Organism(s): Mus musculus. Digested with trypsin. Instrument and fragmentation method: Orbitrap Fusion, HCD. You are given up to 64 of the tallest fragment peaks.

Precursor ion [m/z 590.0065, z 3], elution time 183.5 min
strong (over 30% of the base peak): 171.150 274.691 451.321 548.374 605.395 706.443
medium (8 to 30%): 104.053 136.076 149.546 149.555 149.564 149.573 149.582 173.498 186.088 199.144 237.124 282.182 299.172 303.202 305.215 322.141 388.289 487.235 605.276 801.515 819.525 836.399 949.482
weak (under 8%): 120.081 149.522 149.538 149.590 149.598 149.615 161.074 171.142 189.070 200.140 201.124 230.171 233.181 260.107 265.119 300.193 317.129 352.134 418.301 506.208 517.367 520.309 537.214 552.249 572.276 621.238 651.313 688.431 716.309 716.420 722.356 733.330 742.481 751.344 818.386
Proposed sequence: VVTYGMANLLTGPK[TMTpro]
Certainty: 99%
Theoretical neutral mass: 1766.9925 Da | Mass error: +2.9 ppm | From protein: Synaptic vesicle membrane protein VAT-1 homolog (Vat1, Q62465) | Organism: Mus musculus | Residues whose order the peaks leave open: Y4-M6
Annotated peaks: 104.053 = M immonium | 136.076 = Y immonium | 161.074 = internal GM-CO | 171.150 = a2 | 186.088 = internal AN | 189.070 = internal GM | 199.144 = b2 | 201.124 = internal VT | 237.124 = internal TY-CO | 260.107 = internal GMA | 265.119 = internal TY | 274.691 = y2++ | 282.182 = b3-H2O | 299.172 = internal ANL | 300.193 = b3 | 303.202 = y3++ | 305.215 = tag ion | 317.129 = internal MAN | 322.141 = internal TYG | 352.134 = internal YGM | 451.321 = y1 | 548.374 = y2 | 605.395 = y3 | 651.313 = b6 | 688.431 = y4-H2O | 706.443 = y4 | 722.356 = b7 | 801.515 = y5-H2O | 818.386 = b8-H2O | 819.525 = y5 | 836.399 = b8 | 949.482 = b9